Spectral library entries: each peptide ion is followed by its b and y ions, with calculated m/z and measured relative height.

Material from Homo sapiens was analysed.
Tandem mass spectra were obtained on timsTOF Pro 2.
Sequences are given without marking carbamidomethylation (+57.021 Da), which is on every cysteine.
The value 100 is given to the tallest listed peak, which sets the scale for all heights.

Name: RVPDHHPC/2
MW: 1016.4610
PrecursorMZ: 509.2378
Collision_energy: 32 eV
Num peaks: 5
276.101 100 y2
468.257 52 b4
550.219 68 y4
605.315 85 b5
742.374 55 b6

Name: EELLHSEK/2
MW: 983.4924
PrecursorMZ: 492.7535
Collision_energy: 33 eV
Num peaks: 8
259.092 100 b2
363.187 63 y3
485.261 66 b4
500.246 71 y4
613.330 47 y5
709.352 76 b6
726.414 75 y6
838.394 29 b7

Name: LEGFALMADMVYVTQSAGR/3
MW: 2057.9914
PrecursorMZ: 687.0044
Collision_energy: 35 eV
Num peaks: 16
300.155 83 b3
310.162 39 y6(2+)
390.210 56 y4
447.224 32 b4
518.261 66 b5
518.268 32 y5
619.316 46 y6
631.345 76 b6
649.314 39 y12(2+)
718.384 100 y7
762.385 36 b7
881.448 53 y8
948.450 40 b9
980.516 51 y9
1079.490 37 b10
1178.558 18 b11

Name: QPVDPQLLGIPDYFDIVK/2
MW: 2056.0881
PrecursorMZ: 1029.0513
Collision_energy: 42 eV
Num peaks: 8
537.267 69 b5
784.424 100 y6
891.493 37 b8
996.504 47 y8
1061.599 41 b10
1109.588 12 y9
1166.609 20 y10
1617.889 23 y14

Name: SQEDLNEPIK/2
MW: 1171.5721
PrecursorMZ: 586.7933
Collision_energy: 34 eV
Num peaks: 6
357.250 89 y3
460.167 54 b4
600.335 100 y5
713.419 35 y6
828.446 52 y7
957.489 59 y8

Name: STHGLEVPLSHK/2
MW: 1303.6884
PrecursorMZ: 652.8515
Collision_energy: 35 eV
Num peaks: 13
326.146 50 b3
371.204 57 y3
383.167 80 b4
496.251 23 b5
581.341 100 y5
625.294 43 b6
680.409 37 y6
724.362 60 b7
809.452 35 y7
922.536 56 y8
934.499 43 b9
979.557 56 y9
1021.531 41 b10

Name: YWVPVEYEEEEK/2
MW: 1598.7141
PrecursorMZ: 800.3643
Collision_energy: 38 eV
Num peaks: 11
350.150 100 b2
405.198 17 y3
449.218 16 b3
534.241 6 y4
546.271 12 b4
663.283 13 y5
826.346 13 y6
955.389 6 y7
1054.458 5 y8
1151.510 27 y9
1250.579 14 y10

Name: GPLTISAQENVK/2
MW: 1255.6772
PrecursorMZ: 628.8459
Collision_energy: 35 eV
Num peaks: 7
489.267 35 y4
569.329 44 b6
688.362 32 y6
775.394 59 y7
888.479 100 y8
989.526 22 y9
1102.610 45 y10

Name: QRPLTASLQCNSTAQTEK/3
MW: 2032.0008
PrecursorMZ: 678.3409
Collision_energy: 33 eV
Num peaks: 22
377.203 67 y3
377.714 96 b7(2+)
495.304 50 b4
498.285 96 b9(2+)
505.262 66 y4
519.730 85 y9(2+)
576.299 45 y5
578.301 58 b10(2+)
583.759 32 y10(2+)
596.352 16 b5
635.322 24 b11(2+)
667.389 100 b6
677.346 82 y6
678.838 87 b12(2+)
754.421 38 b7
764.378 48 y7
867.505 34 b8
878.421 40 y8
879.434 64 b16(2+)
995.563 43 b9
1038.452 33 y9
1279.595 30 y11

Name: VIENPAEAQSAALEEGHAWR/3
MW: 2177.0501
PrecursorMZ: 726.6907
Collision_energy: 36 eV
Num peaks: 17
361.198 59 y2
569.294 31 y4
570.283 47 y10(2+)
613.799 62 y11(2+)
626.316 19 y5
677.829 49 y12(2+)
753.378 55 b7
755.358 8 y6
777.868 75 y14(2+)
824.415 22 b8
861.913 100 y16(2+)
884.401 55 y7
909.437 22 b18(2+)
952.473 38 b9
983.456 69 y18(2+)
1068.522 67 y9
1226.591 18 y11